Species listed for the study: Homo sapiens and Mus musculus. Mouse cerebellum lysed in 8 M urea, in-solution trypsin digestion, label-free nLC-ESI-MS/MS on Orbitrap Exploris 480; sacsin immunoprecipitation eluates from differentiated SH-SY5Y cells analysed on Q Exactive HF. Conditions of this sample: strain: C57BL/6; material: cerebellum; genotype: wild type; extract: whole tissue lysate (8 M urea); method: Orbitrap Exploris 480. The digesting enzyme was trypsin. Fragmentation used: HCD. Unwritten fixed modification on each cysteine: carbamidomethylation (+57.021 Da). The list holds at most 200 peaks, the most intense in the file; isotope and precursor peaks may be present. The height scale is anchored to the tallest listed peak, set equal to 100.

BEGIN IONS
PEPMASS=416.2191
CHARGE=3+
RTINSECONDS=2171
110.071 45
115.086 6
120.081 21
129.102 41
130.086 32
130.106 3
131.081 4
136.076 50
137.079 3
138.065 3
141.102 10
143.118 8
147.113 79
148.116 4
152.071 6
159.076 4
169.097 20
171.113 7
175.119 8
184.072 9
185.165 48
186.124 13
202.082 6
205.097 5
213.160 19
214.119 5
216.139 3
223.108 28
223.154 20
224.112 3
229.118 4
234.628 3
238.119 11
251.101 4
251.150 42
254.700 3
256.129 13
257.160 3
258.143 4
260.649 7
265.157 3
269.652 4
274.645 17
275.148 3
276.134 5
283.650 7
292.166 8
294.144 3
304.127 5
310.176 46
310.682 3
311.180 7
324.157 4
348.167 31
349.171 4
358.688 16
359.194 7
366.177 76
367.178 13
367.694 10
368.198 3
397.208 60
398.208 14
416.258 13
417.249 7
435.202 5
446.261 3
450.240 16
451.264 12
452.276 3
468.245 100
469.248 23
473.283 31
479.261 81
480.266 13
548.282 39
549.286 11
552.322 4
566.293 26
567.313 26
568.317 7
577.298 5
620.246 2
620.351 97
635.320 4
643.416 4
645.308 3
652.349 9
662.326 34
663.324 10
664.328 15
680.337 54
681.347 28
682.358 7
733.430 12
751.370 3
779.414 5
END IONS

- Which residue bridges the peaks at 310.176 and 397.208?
  The residue mass of serine (S) is 87.032, which matches the gap of 87.032.

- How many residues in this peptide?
  11 residues.

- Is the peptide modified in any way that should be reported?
  Negative.

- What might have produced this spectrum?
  {"HLDLSNVASYK": "99%"}

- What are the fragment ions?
  - 110.071: imm. H
- 129.102: y1-H2O
- 130.086: y1-NH3
- 130.106: y1-H2O isotope
- 131.081: internal-AS-CO
- 136.076: imm. Y
- 137.079: imm. Y isotope
- 143.118: internal-VA-CO
- 147.113: y1
- 148.116: y1 isotope
- 159.076: internal-AS
- 171.113: internal-VA
- 184.072: internal-SN-H2O
- 186.124: internal-NV-CO
- 202.082: internal-SN
- 214.119: internal-NV
- 223.108: internal-SY-CO
- 223.154: a2
- 224.112: internal-SY-CO isotope
- 229.118: internal-LD
- 234.628: y4++
- 251.101: internal-SY
- 251.150: b2
- 258.143: internal-VAS
- 274.645: b5-H2O++
- 275.148: b5-H2O++ isotope
- 283.650: b5++
- 292.166: y2-H2O
- 310.176: y2
- 311.180: y2 isotope
- 348.167: b3-H2O
- 349.171: b3-H2O isotope
- 366.177: b3
- 367.178: b3 isotope
- 397.208: y3
- 398.208: y3 isotope
- 451.264: a4
- 468.245: y4
- 469.248: y4 isotope
- 479.261: b4
- 480.266: b4 isotope
- 548.282: b5-H2O
- 549.286: b5-H2O isotope
- 566.293: b5
- 567.313: y5
- 568.317: y5 isotope
- 662.326: b6-H2O
- 663.324: b6-H2O isotope
- 664.328: y6-NH3
- 680.337: b6

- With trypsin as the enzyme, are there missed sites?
  No site was missed.

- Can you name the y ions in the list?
  y1, y2, y3, y4 and y5.